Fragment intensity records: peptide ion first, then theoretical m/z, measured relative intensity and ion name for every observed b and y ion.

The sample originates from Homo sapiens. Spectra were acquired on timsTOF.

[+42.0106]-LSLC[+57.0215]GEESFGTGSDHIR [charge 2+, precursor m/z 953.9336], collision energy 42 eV
288.203: 91% = y2, 573.270: 34% = b5, 627.321: 36% = y5, 684.342: 39% = y6, 702.313: 55% = b6, 785.390: 100% = y7, 831.355: 53% = b7, 842.411: 40% = y8, 989.480: 37% = y9, 1076.512: 49% = y10,
1122.477: 25% = b10, 1391.619: 44% = y13

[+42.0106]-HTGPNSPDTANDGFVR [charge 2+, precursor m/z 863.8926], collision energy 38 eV
338.146: 75% = b3, 421.256: 100% = y3, 478.277: 94% = y4, 636.274: 36% = b6, 848.353: 43% = b8, 879.432: 56% = y8, 1020.438: 42% = b10, 1091.512: 55% = y10, 1178.544: 75% = y11, 1249.508: 45% = b12,
1446.661: 38% = y14

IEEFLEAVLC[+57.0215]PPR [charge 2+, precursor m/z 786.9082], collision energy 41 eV
243.134: 37% = b2, 272.172: 19% = y2, 369.224: 67% = y3, 372.177: 45% = b3, 519.245: 45% = b4, 529.255: 61% = y4, 632.329: 19% = b5, 642.339: 77% = y5, 741.408: 49% = y6, 761.372: 37% = b6,
812.445: 38% = y7, 832.409: 20% = b7, 931.477: 10% = b8, 941.487: 100% = y8, 1044.561: 10% = b9, 1054.571: 58% = y9, 1201.640: 14% = y10, 1204.592: 12% = b10, 1330.682: 10% = y11, 1459.725: 13% = y12

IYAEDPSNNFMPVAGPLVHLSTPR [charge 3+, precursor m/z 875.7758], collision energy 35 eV
272.172: 70% = y2, 277.155: 99% = b2, 348.192: 35% = b3, 460.251: 63% = y4, 477.234: 35% = b4, 510.303: 69% = y9(2+), 538.814: 94% = y10(2+), 573.336: 50% = y5, 574.333: 50% = y11(2+), 592.261: 25% = b5,
672.393: 82% = y13(2+), 710.394: 38% = y6, 737.914: 54% = y14(2+), 809.463: 47% = y7, 811.448: 80% = y15(2+), 868.469: 42% = y16(2+), 890.389: 27% = b8, 969.007: 71% = y18(2+), 1004.432: 58% = b9, 1017.533: 73% = y19(2+),
1019.600: 22% = y9, 1026.996: 83% = b19(2+), 1075.047: 50% = y20(2+), 1076.621: 58% = y10, 1139.568: 60% = y21(2+), 1147.658: 22% = y11, 1151.500: 53% = b10, 1175.086: 100% = y22(2+), 1177.578: 57% = b22(2+), 1246.727: 38% = y12,
1256.618: 70% = y23(2+), 1282.541: 43% = b11, 1343.779: 32% = y13, 1474.820: 28% = y14

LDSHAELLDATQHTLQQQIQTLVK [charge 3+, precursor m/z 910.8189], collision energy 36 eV
359.265: 58% = y3, 453.209: 74% = b4, 460.313: 49% = y4, 524.246: 30% = b5, 533.264: 65% = b10(2+), 543.319: 48% = y9(2+), 588.372: 77% = y5, 653.289: 54% = b6, 716.347: 74% = b13(2+), 766.373: 31% = b7,
766.871: 53% = b14(2+), 823.413: 36% = b15(2+), 829.514: 30% = y7, 868.986: 38% = y15(2+), 879.457: 93% = b8, 887.442: 36% = b16(2+), 926.500: 43% = y16(2+), 957.573: 61% = y8, 983.042: 100% = y17(2+), 994.484: 76% = b9,
1039.584: 43% = y18(2+), 1065.521: 49% = b10, 1072.043: 48% = b19(2+), 1085.631: 41% = y9, 1104.105: 66% = y19(2+), 1136.072: 55% = b20(2+), 1139.624: 44% = y20(2+), 1166.569: 34% = b11, 1186.596: 46% = b21(2+), 1198.715: 62% = y10,
1294.627: 48% = b12, 1299.763: 57% = y11, 1431.686: 59% = b13

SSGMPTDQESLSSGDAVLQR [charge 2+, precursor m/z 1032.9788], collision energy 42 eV
416.262: 95% = y3, 932.480: 73% = y9, 1020.394: 56% = b10, 1132.596: 37% = y11, 1389.697: 100% = y13

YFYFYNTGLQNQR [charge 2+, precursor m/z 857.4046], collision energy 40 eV
303.178: 43% = y2, 311.139: 75% = b2, 417.220: 65% = y3, 474.202: 38% = b3, 545.279: 70% = y4, 621.271: 51% = b4, 658.363: 46% = y5, 715.385: 86% = y6, 784.334: 18% = b5, 816.432: 42% = y7,
898.377: 14% = b6, 930.475: 100% = y8, 999.425: 9% = b7, 1056.446: 14% = b8, 1093.538: 24% = y9, 1169.530: 17% = b9, 1240.607: 42% = y10, 1297.589: 22% = b10, 1403.670: 28% = y11

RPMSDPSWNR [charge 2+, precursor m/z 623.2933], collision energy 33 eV
254.161: 40% = b2, 475.241: 40% = y3, 587.261: 100% = b5, 659.326: 27% = y5, 771.345: 20% = b7, 774.353: 24% = y6, 957.425: 27% = b8, 1071.468: 17% = b9, 1089.478: 18% = y9

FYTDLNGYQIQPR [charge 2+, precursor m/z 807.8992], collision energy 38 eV
272.172: 100% = y2, 311.139: 67% = b2, 400.230: 46% = y3, 412.187: 82% = b3, 513.314: 36% = y4, 527.214: 29% = b4, 640.298: 52% = b5, 641.373: 23% = y5, 754.341: 80% = b6, 804.436: 45% = y6,
811.362: 34% = b7, 861.458: 69% = y7, 974.425: 27% = b8, 975.501: 41% = y8, 1088.585: 42% = y9, 1203.612: 38% = y10, 1215.568: 25% = b10, 1304.659: 33% = y11

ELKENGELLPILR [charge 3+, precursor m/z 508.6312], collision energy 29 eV
243.134: 18% = b2, 249.674: 21% = y4(2+), 288.203: 14% = y2, 371.229: 16% = b3, 400.693: 13% = b7(2+), 401.287: 46% = y3, 457.235: 24% = b8(2+), 498.340: 100% = y4, 500.271: 13% = b4, 577.332: 7% = y10(2+),
611.424: 27% = y5, 671.336: 28% = b6, 697.922: 27% = y12(2+), 724.508: 16% = y6, 800.378: 22% = b7, 853.551: 8% = y7, 913.463: 7% = b8, 1026.547: 14% = b9

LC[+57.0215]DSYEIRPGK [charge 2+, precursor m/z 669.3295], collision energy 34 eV
274.122: 20% = b2, 301.187: 27% = y3, 389.149: 26% = b3, 457.288: 7% = y4, 476.181: 15% = b4, 570.372: 66% = y5, 639.244: 9% = b5, 699.415: 49% = y6, 768.287: 25% = b6, 862.478: 46% = y7,
881.371: 5% = b7, 949.510: 28% = y8, 1037.472: 17% = b8, 1064.537: 100% = y9, 1191.546: 9% = b10, 1224.568: 20% = y10

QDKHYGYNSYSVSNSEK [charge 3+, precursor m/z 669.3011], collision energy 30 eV
244.093: 19% = b2, 276.155: 24% = y2, 336.659: 17% = b5(2+), 363.187: 20% = y3, 365.169: 29% = b6(2+), 375.685: 35% = y7(2+), 446.701: 28% = b7(2+), 457.217: 13% = y8(2+), 477.230: 25% = y4, 503.723: 51% = b8(2+),
509.247: 17% = b4, 547.239: 28% = b9(2+), 557.754: 28% = y10(2+), 564.262: 54% = y5, 628.770: 21% = b10(2+), 663.331: 18% = y6, 672.286: 11% = b11(2+), 672.310: 11% = b5, 721.820: 19% = b12(2+), 729.331: 28% = b6,
749.328: 15% = y13(2+), 750.363: 100% = y7, 765.336: 25% = b13(2+), 817.858: 19% = y14(2+), 822.358: 14% = b14(2+), 881.905: 20% = y15(2+), 892.395: 13% = b7, 913.426: 63% = y8, 930.395: 8% = b16(2+), 939.419: 22% = y16(2+),
1000.458: 13% = y9, 1006.438: 14% = b8, 1093.470: 24% = b9, 1114.501: 8% = y10, 1256.533: 10% = b10, 1277.564: 12% = y11